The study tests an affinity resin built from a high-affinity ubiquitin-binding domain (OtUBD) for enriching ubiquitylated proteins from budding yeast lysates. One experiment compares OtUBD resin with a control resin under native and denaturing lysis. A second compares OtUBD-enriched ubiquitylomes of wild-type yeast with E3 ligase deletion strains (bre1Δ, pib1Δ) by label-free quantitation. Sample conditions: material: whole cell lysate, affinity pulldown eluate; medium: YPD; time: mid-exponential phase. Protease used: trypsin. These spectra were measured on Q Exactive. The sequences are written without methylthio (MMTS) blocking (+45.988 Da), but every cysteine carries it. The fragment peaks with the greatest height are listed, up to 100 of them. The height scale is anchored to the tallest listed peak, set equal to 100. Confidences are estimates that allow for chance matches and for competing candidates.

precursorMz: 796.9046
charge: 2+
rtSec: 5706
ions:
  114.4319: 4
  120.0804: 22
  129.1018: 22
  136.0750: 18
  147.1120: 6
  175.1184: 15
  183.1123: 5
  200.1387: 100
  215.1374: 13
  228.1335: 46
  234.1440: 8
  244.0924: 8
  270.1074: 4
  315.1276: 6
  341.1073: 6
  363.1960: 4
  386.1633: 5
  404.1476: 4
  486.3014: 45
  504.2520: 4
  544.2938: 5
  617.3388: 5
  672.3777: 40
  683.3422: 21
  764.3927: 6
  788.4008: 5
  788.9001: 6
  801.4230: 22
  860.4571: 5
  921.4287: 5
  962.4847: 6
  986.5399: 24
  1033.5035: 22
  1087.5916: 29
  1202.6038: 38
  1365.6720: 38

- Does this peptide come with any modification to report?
  No.

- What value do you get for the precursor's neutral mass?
  Take the m/z, subtract 1.00728, multiply what remains by 2, and you get 1591.795 Da.

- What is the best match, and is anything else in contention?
  NIYDTGKEWPITR
Match confidence: 99%

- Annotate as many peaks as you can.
  175.1184	y1+
486.3014	y4+
672.3777	y5+
801.4230	y6+
986.5399	y8+
1087.5916	y9+
544.2938	y9++
1202.6038	y10+
1365.6720	y11+
683.3422	y11++
228.1335	b2+
921.4287	b8+
200.1387	a2+
215.1374	int. IT
136.0750	imm Y

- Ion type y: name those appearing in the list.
  y1, y4, y5, y6, y8, y9, y10 and y11.

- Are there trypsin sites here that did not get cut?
  Count: 1. Location: after K7.